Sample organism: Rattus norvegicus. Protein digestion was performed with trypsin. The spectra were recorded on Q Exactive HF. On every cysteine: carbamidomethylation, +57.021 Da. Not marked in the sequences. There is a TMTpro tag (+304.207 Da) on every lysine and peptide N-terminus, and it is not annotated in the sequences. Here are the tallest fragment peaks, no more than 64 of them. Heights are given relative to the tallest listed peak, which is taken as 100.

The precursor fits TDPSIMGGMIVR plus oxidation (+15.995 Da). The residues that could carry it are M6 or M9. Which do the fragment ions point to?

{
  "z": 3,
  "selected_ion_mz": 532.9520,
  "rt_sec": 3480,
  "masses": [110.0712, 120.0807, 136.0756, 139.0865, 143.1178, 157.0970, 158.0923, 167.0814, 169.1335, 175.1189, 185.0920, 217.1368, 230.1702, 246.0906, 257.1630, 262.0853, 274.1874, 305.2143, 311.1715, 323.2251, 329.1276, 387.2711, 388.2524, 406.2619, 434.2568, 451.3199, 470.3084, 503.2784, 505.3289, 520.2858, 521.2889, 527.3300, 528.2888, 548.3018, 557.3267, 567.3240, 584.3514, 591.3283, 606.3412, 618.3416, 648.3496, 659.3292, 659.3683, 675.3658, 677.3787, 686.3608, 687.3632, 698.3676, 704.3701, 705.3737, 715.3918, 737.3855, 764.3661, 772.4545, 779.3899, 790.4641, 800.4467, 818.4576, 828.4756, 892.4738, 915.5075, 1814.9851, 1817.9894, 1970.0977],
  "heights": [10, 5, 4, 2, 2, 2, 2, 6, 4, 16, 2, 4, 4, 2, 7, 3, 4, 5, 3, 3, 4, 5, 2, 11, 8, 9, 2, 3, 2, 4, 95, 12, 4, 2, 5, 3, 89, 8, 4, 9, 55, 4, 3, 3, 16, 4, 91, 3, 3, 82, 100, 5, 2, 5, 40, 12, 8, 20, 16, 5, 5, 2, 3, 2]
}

The observation of y5 at 591.3283 and y6 at 648.3496 is consistent with M9 and inconsistent with M6. The modification resides on M9; written in full, TDPSIMGGM[Oxidation]IVR.

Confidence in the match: 0.99
Assigned peaks: 715.3918: y7-CH4SO | 521.2889: b2 | 687.3632: b4-H2O | 584.3514: y6-CH4SO | 705.3737: b4 | 648.3496: y6 | 779.3899: y7 | 818.4576: b5 | 677.3787: a4 | 175.1189: y1 | 828.4756: y8-CH4SO | 527.3300: y5-CH4SO | 790.4641: a5 | 406.2619: b1 | 618.3416: b3 | 591.3283: y5 | 800.4467: b5-H2O | 257.1630: y2-NH3 | 167.0814: PS-H2O internal | 305.2143: intact tag | 915.5075: y9-CH4SO | 892.4738: y8 | 387.2711: y3 | 274.1874: y2 | 262.0853: GGM[Oxidation] internal | 503.2784: b2-H2O | 158.0923: y1-NH3 | 185.0920: PS internal | 470.3084: y4-CH4SO | 246.0906: MGG internal | 157.0970: PS-CO internal